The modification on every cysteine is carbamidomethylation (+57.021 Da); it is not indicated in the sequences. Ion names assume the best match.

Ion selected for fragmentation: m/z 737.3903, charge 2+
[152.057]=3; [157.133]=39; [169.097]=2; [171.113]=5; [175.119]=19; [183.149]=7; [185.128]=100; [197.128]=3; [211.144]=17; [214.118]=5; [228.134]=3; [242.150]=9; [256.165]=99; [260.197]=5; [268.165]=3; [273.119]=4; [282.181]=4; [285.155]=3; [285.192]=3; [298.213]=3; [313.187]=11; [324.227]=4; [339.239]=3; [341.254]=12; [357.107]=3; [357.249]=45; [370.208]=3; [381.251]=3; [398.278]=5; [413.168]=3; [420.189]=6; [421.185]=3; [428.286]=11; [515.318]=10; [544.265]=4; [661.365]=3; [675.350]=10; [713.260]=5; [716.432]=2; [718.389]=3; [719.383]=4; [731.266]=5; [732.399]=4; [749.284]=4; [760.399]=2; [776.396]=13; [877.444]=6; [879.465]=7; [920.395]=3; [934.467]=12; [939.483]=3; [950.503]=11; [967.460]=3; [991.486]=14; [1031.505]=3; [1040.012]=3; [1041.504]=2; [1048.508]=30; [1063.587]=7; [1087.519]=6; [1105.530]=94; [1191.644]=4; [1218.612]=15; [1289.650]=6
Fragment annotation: 260.197: y2 +LK | 357.249: y3 +P | 428.286: y4 +A | 515.318: y5 +S | 675.350: y6 +C | 776.396: y7 +T | 877.444: y8 +T | 934.467: y9 +G | 991.486: y10 +G | 1048.508: y11 +G | 1105.530: y12 +G | 1218.612: y13 +L | 1289.650: y14 +A | 185.128: b2 +LA | 256.165: b3 +A | 339.239: y3-H2O | 1087.519: y12-H2O | 544.265: y12-H2O^2+ | 157.133: a2 | 169.097: int(AP) | 171.113: int(LG) | 183.149: int(PL-CO) | 211.144: int(PL) | 228.134: int(LGG) | 242.150: int(ALG) | 273.119: int(GGGT) | 282.181: int(APL) | 285.155: int(LGGG) | 313.187: int(AALG)
Peptide: LAALGGGGTTCSAPLK
P(correct): 0.99
Elemental formula: C62H108N18O21S
Theoretical neutral mass: 1472.7657 Da
Precursor error: +0.2 ppm
Bond coverage: 13 of 15
Organism: Ruegeria pomeroyi
Measured neutral mass: 1472.766 Da
Stretches of unproven order: L1-A2, L15-K16

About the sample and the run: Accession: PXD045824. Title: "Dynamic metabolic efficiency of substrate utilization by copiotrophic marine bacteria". The study covers Alteromonas macleodii and Ruegeria pomeroyi DSS-3. Conditions of this sample: strain: DSS-3; material: cells; medium: glucose + acetate. Digestion: trypsin. Acquired on Orbitrap Fusion.